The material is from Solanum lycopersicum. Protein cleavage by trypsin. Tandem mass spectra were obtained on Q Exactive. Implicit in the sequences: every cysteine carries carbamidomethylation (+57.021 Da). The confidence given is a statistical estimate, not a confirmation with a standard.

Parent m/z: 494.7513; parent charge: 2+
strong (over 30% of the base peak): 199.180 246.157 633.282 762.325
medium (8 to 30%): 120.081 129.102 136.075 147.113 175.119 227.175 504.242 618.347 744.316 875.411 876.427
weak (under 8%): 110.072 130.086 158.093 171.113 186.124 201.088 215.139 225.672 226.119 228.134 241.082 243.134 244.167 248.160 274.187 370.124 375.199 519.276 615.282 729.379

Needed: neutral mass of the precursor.
987.488 Da, the result of (m/z minus 1.00728) times 2.

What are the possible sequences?
LLEEEEAR (0.99)

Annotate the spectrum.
{"y1": 175.119, "y2": 246.157, "y3": 375.199, "y4": 504.242, "y5": 633.282, "y6": 762.325, "y7": 875.411, "b2": 227.175, "y1-NH3": 158.093, "y6-H2O": 744.316, "a2": 199.180, "int. EA": 201.088, "int. LE-CO": 215.139, "int. LE": 243.134}

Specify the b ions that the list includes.
b2.

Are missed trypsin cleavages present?
Missed sites: 0.

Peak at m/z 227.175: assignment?
The peak at m/z 227.175 is the ion b2, which here means the first 2 residues (LL), charge 1+.